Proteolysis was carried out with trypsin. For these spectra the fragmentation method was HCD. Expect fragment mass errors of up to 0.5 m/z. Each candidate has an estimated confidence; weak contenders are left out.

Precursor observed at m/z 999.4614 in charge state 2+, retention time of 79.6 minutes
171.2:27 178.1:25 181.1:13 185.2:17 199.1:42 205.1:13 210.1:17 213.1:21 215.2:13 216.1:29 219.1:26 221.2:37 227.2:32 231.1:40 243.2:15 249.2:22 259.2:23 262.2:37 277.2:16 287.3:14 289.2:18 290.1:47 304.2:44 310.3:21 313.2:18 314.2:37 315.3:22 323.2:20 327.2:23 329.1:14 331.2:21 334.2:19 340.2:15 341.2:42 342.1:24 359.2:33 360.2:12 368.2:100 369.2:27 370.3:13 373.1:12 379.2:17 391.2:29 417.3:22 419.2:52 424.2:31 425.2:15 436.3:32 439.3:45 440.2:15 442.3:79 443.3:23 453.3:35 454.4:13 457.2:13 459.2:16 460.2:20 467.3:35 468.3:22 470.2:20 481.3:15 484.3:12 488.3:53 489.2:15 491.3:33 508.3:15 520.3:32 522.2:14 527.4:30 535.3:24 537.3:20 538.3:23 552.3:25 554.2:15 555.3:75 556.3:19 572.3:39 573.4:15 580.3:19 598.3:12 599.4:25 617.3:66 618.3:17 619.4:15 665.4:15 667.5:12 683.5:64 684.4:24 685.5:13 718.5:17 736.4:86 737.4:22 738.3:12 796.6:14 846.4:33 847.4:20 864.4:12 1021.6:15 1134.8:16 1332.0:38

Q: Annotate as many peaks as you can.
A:
- y2 +ET, 249.2
- y4 +C(cam)E, 538.3
- y6 +PT, 736.4
- y7 +Q, 864.4
- b2 +YG, 221.2
- b3 +F, 368.2
- b4 +V, 467.3
- b5 +L, 580.3
- b9, 1021.6
- b10 +I, 1134.8
- a3, 340.2
- a4, 439.3
- a5, 552.3
- b3 isotope, 369.2
- y6 isotope, 737.4

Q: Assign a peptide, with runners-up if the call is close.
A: YGFVLPESQIQPTC(cam)EET
Match probability: 0.99

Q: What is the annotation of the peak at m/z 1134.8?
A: m/z 1134.8 is identified as b10, representing the first 10 residues (YGFVLPESQI), charge 1+.

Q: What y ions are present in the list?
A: y2, y4, y6 and y7.